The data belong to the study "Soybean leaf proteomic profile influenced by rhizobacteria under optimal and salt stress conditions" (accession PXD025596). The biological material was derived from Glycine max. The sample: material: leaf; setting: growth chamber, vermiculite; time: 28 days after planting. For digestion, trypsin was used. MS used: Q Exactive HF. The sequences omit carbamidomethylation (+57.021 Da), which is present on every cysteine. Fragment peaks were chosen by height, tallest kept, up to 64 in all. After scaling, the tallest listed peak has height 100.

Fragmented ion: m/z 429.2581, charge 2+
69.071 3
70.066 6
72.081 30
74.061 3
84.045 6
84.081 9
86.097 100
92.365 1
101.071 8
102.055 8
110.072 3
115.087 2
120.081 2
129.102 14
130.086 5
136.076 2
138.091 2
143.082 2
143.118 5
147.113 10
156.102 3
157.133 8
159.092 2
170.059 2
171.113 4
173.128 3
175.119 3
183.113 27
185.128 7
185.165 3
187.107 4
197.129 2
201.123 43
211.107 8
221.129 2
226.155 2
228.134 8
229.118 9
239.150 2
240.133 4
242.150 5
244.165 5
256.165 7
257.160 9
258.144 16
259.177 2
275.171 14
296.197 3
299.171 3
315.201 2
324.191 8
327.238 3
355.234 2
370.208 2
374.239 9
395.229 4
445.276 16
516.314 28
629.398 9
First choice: EVIAAVQK, 99%
Modified residues: none
Bond coverage: 6 of 7
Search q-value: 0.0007
Identified fragments: [(72.081, "imm V"), (84.045, "imm E-H2O"), (84.081, "imm K-NH3"), (86.097, "imm L/I"), (101.071, "imm Q"), (102.055, "a1"), (115.087, "int(AA-CO)"), (129.102, "y1-H2O"), (130.086, "y1-NH3"), (143.082, "int(AA)"), (143.118, "int(AV-CO)"), (147.113, "y1"), (157.133, "int(IA-CO)"), (171.113, "int(AV)"), (185.128, "int(IA)"), (201.123, "a2"), (211.107, "b2-H2O"), (228.134, "int(VQ)"), (229.118, "b2"), (242.150, "int(AAV)"), (256.165, "int(IAA)"), (257.160, "y2-H2O"), (258.144, "y2-NH3"), (275.171, "y2"), (299.171, "int(AVQ)"), (315.201, "y6²⁺"), (324.191, "b3-H2O"), (355.234, "int(VIAA)"), (370.208, "int(AAVQ)"), (374.239, "y3"), (395.229, "b4-H2O"), (445.276, "y4"), (516.314, "y5"), (629.398, "y6")]